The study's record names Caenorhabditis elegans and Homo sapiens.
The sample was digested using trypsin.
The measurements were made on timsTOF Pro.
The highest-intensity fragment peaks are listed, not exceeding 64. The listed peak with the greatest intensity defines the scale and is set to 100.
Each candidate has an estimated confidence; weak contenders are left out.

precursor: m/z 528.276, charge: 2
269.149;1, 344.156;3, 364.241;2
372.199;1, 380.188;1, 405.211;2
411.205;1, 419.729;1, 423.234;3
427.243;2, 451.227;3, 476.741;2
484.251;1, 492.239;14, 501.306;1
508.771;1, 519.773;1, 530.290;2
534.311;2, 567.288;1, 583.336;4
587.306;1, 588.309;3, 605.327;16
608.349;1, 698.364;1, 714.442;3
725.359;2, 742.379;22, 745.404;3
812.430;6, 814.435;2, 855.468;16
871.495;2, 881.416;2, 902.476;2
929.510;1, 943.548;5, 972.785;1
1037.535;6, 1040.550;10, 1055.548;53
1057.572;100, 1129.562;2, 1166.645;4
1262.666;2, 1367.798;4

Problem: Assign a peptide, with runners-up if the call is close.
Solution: AELHLSTER [high, 99%]

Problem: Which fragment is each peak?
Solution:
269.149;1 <unknown>, 344.156;3 <unknown>, 364.241;2 <unknown>
372.199;1 <unknown>, 380.188;1 <unknown>, 405.211;2 <y3>
411.205;1 <unknown>, 419.729;1 <y7-NH3^2>, 423.234;3 <a4>
427.243;2 <unknown>, 451.227;3 <b4>, 476.741;2 <unknown>
484.251;1 <y8-NH3^2>, 492.239;14 <y4>, 501.306;1 <unknown>
508.771;1 <unknown>, 519.773;1 <precursor-NH3^2>, 530.290;2 <unknown>
534.311;2 <unknown>, 567.288;1 <unknown>, 583.336;4 <unknown>
587.306;1 <y5-H2O>, 588.309;3 <y5-NH3>, 605.327;16 <y5>
608.349;1 <unknown>, 698.364;1 <unknown>, 714.442;3 <unknown>
725.359;2 <y6-NH3>, 742.379;22 <y6>, 745.404;3 <unknown>
812.430;6 <unknown>, 814.435;2 <unknown>, 855.468;16 <y7>
871.495;2 <unknown>, 881.416;2 <unknown>, 902.476;2 <unknown>
929.510;1 <unknown>, 943.548;5 <unknown>, 972.785;1 <unknown>
1037.535;6 <unknown>, 1040.550;10 <unknown>, 1055.548;53 <precursor>
1057.572;100 <unknown>, 1129.562;2 <unknown>, 1166.645;4 <unknown>
1262.666;2 <unknown>, 1367.798;4 <unknown>

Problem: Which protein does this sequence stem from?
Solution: HAUS augmin-like complex subunit 1 (HAUS1, Q96CS2, Homo sapiens), residues 164 to 172.